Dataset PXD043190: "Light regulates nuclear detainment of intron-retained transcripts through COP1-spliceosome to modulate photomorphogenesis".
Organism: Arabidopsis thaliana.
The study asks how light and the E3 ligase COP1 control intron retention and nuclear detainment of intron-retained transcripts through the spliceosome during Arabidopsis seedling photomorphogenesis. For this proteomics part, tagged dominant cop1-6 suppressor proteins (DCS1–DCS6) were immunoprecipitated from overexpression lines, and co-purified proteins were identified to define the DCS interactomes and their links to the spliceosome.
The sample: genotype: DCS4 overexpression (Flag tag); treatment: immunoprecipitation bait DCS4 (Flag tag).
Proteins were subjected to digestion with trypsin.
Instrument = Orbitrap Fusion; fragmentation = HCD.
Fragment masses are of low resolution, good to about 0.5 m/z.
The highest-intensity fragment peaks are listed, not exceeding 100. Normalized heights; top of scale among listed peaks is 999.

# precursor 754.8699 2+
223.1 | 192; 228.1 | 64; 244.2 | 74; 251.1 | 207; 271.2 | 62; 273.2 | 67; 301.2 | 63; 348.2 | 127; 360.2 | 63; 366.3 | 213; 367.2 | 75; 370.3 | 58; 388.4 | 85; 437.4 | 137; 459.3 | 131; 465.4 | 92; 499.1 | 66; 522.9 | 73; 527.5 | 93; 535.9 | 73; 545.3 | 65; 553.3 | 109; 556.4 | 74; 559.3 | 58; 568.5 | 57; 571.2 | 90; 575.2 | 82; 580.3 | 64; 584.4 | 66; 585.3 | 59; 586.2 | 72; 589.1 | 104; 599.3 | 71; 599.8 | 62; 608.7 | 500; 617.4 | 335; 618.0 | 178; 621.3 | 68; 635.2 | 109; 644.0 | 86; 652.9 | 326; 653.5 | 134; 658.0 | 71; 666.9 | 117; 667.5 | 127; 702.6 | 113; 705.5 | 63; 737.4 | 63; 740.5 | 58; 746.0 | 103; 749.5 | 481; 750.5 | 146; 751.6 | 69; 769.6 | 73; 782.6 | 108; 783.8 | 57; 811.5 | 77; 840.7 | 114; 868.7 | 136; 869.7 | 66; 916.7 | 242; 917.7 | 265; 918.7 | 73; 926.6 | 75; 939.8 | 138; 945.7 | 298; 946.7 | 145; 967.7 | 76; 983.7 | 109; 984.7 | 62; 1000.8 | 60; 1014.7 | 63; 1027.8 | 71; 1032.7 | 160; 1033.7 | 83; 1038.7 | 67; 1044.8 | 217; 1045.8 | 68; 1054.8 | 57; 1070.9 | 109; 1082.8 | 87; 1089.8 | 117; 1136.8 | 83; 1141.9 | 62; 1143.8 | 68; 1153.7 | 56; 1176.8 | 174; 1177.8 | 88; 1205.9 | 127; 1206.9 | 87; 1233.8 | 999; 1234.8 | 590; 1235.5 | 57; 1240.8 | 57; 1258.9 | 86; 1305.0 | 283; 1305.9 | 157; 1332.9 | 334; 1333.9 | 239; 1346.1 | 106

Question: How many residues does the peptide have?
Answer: Residue count: 15.

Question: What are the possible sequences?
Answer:
  YSDVQRPVSGSGVAS, probability 99%

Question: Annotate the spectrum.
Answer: 348.2 [b3-H2O], 366.3 [b3], 367.2 [b3 iso1], 437.4 [a4], 465.4 [b4], 589.1 [b11++], 617.4 [b12++], 702.6 [b14++], 746.0 [prec-H2O++], 749.5 [b6], 750.5 [b6 iso1], 916.7 [y10], 917.7 [a8], 945.7 [b8], 946.7 [b8 iso1], 1014.7 [b9-H2O], 1027.8 [y11-NH3], 1032.7 [b9], 1033.7 [b9 iso1], 1044.8 [y11], 1045.8 [y11 iso1], 1089.8 [b10], 1143.8 [y12], 1176.8 [b11], 1177.8 [b11 iso1], 1233.8 [b12], 1234.8 [b12 iso1], 1240.8 [y13-H2O], 1258.9 [y13], 1332.9 [b13], 1333.9 [b13 iso1]

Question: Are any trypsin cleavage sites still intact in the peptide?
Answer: Zero.

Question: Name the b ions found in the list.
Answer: b3, b4, b6, b8, b9, b10, b11, b12, b13 and b14.

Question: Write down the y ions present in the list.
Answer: y10, y11, y12 and y13.